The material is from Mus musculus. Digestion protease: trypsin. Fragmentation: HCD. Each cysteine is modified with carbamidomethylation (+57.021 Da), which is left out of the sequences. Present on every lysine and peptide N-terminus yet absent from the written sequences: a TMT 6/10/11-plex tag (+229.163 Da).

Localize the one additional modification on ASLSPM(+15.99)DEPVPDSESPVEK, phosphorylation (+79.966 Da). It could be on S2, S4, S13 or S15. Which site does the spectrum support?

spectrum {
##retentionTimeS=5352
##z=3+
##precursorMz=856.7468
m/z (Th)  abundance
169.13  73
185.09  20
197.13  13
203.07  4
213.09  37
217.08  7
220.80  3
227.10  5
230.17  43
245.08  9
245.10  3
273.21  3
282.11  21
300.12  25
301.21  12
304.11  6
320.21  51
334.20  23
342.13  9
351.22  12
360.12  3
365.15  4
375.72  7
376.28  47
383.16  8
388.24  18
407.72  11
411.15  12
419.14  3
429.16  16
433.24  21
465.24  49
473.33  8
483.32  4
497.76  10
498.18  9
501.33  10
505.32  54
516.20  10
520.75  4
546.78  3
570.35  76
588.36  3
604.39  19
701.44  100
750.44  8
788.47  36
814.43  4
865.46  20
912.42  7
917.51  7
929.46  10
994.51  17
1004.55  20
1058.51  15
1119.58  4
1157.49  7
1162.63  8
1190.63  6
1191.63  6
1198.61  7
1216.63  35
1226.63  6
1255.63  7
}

The site is S4, and the peptide is written ASLS(+79.97)PM(+15.99)DEPVPDSESPVEK. The site that agrees with b2 at 388.24 and b3 at 501.33 is S4 and not S2. b6 at 912.42, y7 at 1004.55 and y9 at 1216.63: consistent with S4, not with S13. ion(s): y5 at 788.47, y7 at 1004.55 and y9 at 1216.63 | fits: S4 | does not fit: S15.

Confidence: very strong
Marked peaks: 169.13: int. PV-CO; 185.09: int. SP; 197.13: int. PV; 203.07: int. DS; 213.09: int. PD; 217.08: int. SE; 227.10: int. EP; 230.17: tag ion; 245.08: int. DE; 245.10: int. PM(+15.99); 273.21: a1; 282.11: int. PDS-H2O; 300.12: int. PDS; 301.21: b1; 304.11: int. SES; 342.13: int. DEP; 351.22: y4²⁺; 360.12: int. PM(+15.99)D; 376.28: y1; 388.24: b2; 419.14: int. DSES; 429.16: int. PDSE; 473.33: a3; 483.32: b3-H2O; 501.33: b3; 505.32: y2; 516.20: int. PDSES; 570.35: b4-H3PO4; 604.39: y3; 701.44: y4; 788.47: y5; 814.43: b6-H3PO4; 912.42: b6; 917.51: y6; 929.46: b7-H3PO4; 1004.55: y7; 1058.51: b8-H3PO4; 1119.58: y8; 1198.61: y9-H2O; 1216.63: y9